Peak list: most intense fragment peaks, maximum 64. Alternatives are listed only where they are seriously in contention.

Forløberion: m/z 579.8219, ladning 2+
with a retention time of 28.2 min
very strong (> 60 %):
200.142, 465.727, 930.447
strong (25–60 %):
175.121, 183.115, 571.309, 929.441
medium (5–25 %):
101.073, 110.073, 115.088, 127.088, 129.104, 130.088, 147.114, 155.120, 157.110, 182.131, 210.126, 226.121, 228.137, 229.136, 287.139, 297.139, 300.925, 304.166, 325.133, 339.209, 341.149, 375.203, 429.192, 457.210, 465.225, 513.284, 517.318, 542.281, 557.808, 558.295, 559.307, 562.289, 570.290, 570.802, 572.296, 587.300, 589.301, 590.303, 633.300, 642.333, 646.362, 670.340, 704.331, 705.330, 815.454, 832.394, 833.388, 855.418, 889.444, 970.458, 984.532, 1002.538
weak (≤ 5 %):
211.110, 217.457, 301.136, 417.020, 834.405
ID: RIGADEVATAR - 0.99
Modified residues: none
Molecular formula: C47H83N17O17
Precursor error: +12.0 ppm
Backbone bonds with an ion: 5 of 10
Precursor neutral mass: 1157.629 Da
Order not fixed by the main ion series: G3-D5, V7-A10
Labelled peaks: {"175.121": "y1", "517.318": "y5", "646.362": "y6", "889.444": "y9", "1002.538": "y10", "513.284": "b5", "642.333": "b6", "984.532": "b10", "157.110": "y1-H2O", "229.136": "y2-NH3", "571.309": "p-NH3 2+"}
Probably co-isolated: QVPQDVDAER/2 at m/z 578.79, with b2 228.137, y2 304.166, y3 375.203, y5 589.301, y6 704.331, y7 832.394, y8 929.441

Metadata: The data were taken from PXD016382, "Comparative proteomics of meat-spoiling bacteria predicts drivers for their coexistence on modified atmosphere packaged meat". Sample conditions: material: bacterial cells; medium: meat simulation medium; time: exponential growth phase. The peptides come from proteins digested with trypsin. MS2 spectra: HCD, acquired on Q Exactive HF-X.